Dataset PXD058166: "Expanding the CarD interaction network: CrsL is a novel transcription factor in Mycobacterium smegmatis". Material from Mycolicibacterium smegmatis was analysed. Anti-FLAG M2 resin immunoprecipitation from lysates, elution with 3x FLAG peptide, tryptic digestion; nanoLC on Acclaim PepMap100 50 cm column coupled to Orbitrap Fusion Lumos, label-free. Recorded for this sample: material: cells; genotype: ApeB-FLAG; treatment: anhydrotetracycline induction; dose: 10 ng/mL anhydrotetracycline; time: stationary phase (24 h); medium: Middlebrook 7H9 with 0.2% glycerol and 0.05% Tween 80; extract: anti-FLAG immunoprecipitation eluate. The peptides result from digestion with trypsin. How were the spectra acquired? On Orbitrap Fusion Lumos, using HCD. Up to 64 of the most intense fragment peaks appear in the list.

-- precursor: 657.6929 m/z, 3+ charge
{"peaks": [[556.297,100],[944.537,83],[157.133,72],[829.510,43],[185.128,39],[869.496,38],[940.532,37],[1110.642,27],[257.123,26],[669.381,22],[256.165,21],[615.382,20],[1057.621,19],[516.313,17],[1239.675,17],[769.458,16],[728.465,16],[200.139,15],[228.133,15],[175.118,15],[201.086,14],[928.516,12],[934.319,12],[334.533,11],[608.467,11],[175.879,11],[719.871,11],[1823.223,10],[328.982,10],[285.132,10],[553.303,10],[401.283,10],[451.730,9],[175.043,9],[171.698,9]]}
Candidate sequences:
* ALAEFTVEGLATVIPFHR - firm
Mods: none; Elemental formula: C92H143N23O25; Error: -2.9 ppm; Matched intensity: 51%; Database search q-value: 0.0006; From protein: Biotin-dependent acyl-coenzyme A carboxylase alpha3 subunit (accA3, I7G6G9)
Assigned peaks: y1+ 175.118, y4+ 556.297, y5+ 669.381, y7+ 869.496, y8+ 940.532, y10+ 1110.642, y11+ 1239.675, b2+ 185.128, b3+ 256.165, a2+ 157.133, int AE 201.086, int FH 285.132
Probable second peptide in the scan: AANLDTIVDLLR, 2+, precursor 657.37. Ions: b3+ 257.123, y3+ 401.283, y4+ 516.313, y5+ 615.382, y6+ 728.465, y7+ 829.510, y8+ 944.537, y9+ 1057.621